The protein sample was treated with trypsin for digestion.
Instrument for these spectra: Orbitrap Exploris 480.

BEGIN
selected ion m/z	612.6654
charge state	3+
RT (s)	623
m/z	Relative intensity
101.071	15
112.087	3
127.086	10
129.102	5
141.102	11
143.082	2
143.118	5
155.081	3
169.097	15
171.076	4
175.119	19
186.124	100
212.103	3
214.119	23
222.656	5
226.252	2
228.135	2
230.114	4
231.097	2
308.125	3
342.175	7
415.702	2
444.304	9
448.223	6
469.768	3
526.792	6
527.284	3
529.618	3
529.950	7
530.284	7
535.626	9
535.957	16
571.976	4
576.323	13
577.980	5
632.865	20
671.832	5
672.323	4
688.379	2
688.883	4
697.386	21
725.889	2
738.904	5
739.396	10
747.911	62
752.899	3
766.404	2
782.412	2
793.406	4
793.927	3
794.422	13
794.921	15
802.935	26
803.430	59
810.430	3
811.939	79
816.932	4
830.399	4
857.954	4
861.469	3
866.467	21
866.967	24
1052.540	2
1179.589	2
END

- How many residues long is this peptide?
  Its length is 15 residues.

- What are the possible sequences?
  - NVQTEIVNKHNDLRR - 99%

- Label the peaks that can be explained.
  101.071 Q immonium, 112.087 R-NH3 immonium, 175.119 y1, 186.124 a2, 212.103 int. QT-H2O, 214.119 b2, 222.656 y3++, 228.135 int. VQ, 230.114 int. QT, 231.097 int. TE, 342.175 b3, 444.304 y3, 469.768 y7++, 526.792 y8++, 576.323 y9++, 632.865 y10++, 688.379 y11-H2O++, 697.386 y11++, 738.904 y12-H2O++, 739.396 y12-NH3++, 747.911 y12++, 766.404 b7-H2O, 793.406 y6-NH3, 802.935 y13-H2O++, 803.430 y13-NH3++, 810.430 y6, 811.939 y13++, 861.469 y14++